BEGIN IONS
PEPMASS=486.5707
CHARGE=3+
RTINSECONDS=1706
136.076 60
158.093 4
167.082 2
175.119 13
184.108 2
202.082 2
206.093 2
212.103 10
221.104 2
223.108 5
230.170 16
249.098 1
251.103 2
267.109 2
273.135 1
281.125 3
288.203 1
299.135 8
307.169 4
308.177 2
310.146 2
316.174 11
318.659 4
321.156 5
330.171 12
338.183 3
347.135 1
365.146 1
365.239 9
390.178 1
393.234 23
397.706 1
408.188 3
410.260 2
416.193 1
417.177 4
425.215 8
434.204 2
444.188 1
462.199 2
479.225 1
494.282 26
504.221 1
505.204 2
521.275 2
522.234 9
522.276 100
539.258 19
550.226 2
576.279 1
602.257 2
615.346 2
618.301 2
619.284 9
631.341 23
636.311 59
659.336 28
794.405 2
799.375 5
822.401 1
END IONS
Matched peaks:
ion	m/z
y1+	175.12
y2+	338.18
y3+	425.22
y4+	539.26
y5+	636.31
y5++	318.66
y6+	799.38
b1+	393.23
b2+	522.28
b3+	659.34
b3++	330.17
b4+	822.40
y1-NH3+	158.09
y2-NH3+	321.16
y3-NH3+	408.19
y4-NH3+	522.23
y5-H2O+	618.30
y5-NH3+	619.28
y5-NH3++	310.15
a1+	365.24
a2+	494.28
a3+	631.34
a4+	794.41
internal PN-CO	184.11
internal NS	202.08
internal PN	212.10
internal SY-CO	223.11
internal EH-H2O	249.10
internal SY	251.10
internal EH	267.11
internal PNS-H2O	281.13
internal PNS	299.14
internal NSY-H2O	347.14
internal NSY	365.15
internal YPNS	462.20
Imm-Y	136.08
tag ion	230.17
Top candidate: (+229.16)-YEHYPNSYR - very strong
Formula: C64[13C]4H93N16[15N]O19
Bonds covered: 8 of 8
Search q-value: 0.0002
Organism: Drosophila melanogaster
Observed mass: 1456.690 Da

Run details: Species: Drosophila melanogaster. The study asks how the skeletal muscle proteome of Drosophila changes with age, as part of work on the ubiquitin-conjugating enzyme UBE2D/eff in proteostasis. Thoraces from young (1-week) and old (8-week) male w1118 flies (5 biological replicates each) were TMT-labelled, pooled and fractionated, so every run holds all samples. Experimental condition: run type: fraction series; strain: w1118; material: thorax (skeletal muscle), male; mixed conditions: age 1 week and 8 weeks; fraction: 11. The digestion used trypsin. Instrument used: Orbitrap Fusion. Fragmentation used: HCD.